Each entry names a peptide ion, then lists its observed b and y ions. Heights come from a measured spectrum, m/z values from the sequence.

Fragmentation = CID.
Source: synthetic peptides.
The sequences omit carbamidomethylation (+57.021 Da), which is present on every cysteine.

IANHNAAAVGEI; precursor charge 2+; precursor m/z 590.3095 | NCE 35
[524.762, 999] "b11^2"
[862.453, 829] "b9"
[763.385, 250] "b8"
[318.166, 190] "y3"
[417.234, 150] "y4"
[431.730, 120] "b9^2"
[692.347, 100] "b7"
[488.271, 70] "y5"
[919.474, 70] "b10"
[460.241, 60] "b10^2"
[533.767, 40] "y11^2"
[559.309, 30] "y6"
[621.310, 30] "b6"
[1048.517, 30] "b11"
[261.145, 20] "y2"
[382.196, 20] "b8^2"
[441.227, 10] "y9^2"
[550.273, 10] "b5"

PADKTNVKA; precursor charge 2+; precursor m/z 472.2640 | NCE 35
[427.740, 999] "b8^2"
[726.378, 360] "b7"
[627.310, 220] "b6"
[218.150, 120] "y2"
[423.738, 110] "y8^2"
[412.219, 100] "b4"
[775.431, 80] "y7"
[284.124, 70] "b3"
[388.219, 70] "y7^2"
[431.261, 60] "y4"
[317.218, 50] "y3"
[846.468, 50] "y8"
[169.097, 40] "b2"
[660.404, 40] "y6"
[854.473, 40] "b8"
[532.309, 30] "y5"
[363.693, 20] "b7^2"
[216.134, 10] "y4^2"

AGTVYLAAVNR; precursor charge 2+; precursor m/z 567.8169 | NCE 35
[806.452, 999] "y7"
[530.305, 785] "y5"
[459.267, 714] "y4"
[492.245, 606] "b5"
[643.389, 482] "y6"
[388.230, 392] "y3"
[747.404, 375] "b8"
[676.366, 303] "b7"
[605.329, 250] "b6"
[289.162, 232] "y2"
[846.472, 161] "b9"
[329.182, 125] "b4"
[503.788, 107] "y9^2"
[905.520, 89] "y8"
[453.264, 71] "y8^2"
[532.298, 54] "y10^2"
[960.515, 54] "b10"
[230.114, 36] "b3"
[403.730, 18] "y7^2"

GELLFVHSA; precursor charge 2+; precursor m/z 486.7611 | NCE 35
[560.308, 999] "b5"
[413.239, 809] "b4"
[442.237, 559] "b8^2"
[673.367, 360] "y6"
[300.155, 330] "b3"
[393.729, 260] "y7^2"
[314.146, 250] "y3"
[659.376, 200] "b6"
[786.451, 190] "y7"
[187.071, 100] "b2"
[458.250, 90] "y8^2"
[796.435, 70] "b7"
[398.721, 60] "b7^2"
[177.087, 40] "y2"
[883.467, 20] "b8"

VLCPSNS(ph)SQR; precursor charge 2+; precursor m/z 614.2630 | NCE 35
[564.729, 999] "y9^2"
[508.187, 310] "y8^2"
[855.336, 240] "y7"
[373.190, 130] "b3"
[557.208, 50] "y4"
[1015.366, 20] "y8"
[213.160, 10] "b2"
[671.251, 10] "y5"
[758.283, 10] "y6"

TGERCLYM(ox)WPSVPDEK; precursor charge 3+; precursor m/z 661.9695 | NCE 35
[771.388, 999] "y7"
[607.260, 739] "b9^2"
[514.220, 250] "b8^2"
[488.235, 230] "y4"
[386.198, 220] "y7^2"
[957.468, 210] "y8"
[1027.434, 170] "b8"
[748.837, 160] "b12^2"
[552.755, 140] "y9^2"
[674.336, 120] "y6"
[1213.513, 120] "b9"
[479.237, 110] "y8^2"
[634.287, 100] "y10^2"
[880.398, 100] "b7"
[854.877, 80] "b14^2"
[276.155, 70] "y2"
[717.335, 70] "b6"
[655.786, 50] "b10^2"
[699.302, 50] "b11^2"
[587.304, 40] "y5"
[1104.503, 40] "y9"
[690.829, 30] "y11^2"
[848.895, 30] "y13^2"
[919.398, 30] "b15^2"
[440.703, 20] "b7^2"
[444.220, 20] "b4"
[604.251, 20] "b5"
[913.416, 20] "y14^2"

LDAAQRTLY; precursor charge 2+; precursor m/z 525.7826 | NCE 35
[435.246, 999] "b8^2"
[869.484, 659] "b8"
[182.081, 390] "y1"
[822.447, 350] "y7"
[680.373, 330] "y5"
[756.400, 250] "b7"
[229.118, 220] "b2"
[552.314, 200] "y4"
[751.410, 180] "y6"
[655.352, 160] "b6"
[371.193, 150] "b4"
[300.155, 120] "b3"
[378.704, 120] "b7^2"
[499.251, 120] "b5"
[295.165, 90] "y2"
[411.727, 70] "y7^2"
[396.213, 50] "y3"
[469.241, 50] "y8^2"
[937.474, 40] "y8"
[328.180, 20] "b6^2"
[376.208, 20] "y6^2"